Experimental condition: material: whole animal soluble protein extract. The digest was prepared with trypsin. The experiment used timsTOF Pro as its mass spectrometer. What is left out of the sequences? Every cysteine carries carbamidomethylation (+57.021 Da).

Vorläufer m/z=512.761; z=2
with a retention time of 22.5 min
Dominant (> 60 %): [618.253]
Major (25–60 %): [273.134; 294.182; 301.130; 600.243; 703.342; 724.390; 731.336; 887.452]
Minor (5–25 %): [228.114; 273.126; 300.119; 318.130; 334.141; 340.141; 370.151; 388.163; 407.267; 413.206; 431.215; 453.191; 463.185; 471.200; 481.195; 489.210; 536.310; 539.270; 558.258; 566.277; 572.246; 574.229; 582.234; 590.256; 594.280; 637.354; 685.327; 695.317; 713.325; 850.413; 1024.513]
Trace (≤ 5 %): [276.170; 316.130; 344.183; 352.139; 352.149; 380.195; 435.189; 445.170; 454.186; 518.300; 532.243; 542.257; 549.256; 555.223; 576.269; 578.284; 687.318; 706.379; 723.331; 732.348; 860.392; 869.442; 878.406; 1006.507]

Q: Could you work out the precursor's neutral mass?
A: 1023.507 Da, obtained as 2 × (m/z − 1.00728).

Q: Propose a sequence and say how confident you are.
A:
- HYSTELFK (prob. 0.99)

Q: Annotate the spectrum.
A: 273.134 a(2), 276.170 y(2)-18, 294.182 y(2), 300.119 internal STE-18, 301.130 b(2), 318.130 internal STE, 334.141 internal YST-18, 344.183 internal TEL, 352.149 internal YST, 370.151 b(3)-18, 388.163 b(3), 407.267 y(3), 431.215 internal STEL, 471.200 b(4)-18, 481.195 internal YSTE, 489.210 b(4), 518.300 y(4)-18, 536.310 y(4), 590.256 a(5), 600.243 b(5)-18, 618.253 b(5), 637.354 y(5), 703.342 a(6), 706.379 y(6)-18, 713.325 b(6)-18, 724.390 y(6), 731.336 b(6), 850.413 a(7), 860.392 b(7)-18, 869.442 y(7)-18, 878.406 b(7), 887.452 y(7), 1024.513 prec

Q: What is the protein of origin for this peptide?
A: Myosin heavy chain (EDS130_LOCUS11407, A0A814BX04, Adineta ricciae), residues 1477 to 1484; number of other genes with the same peptide: 18.

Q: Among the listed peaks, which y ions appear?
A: y2, y3, y4, y5, y6 and y7.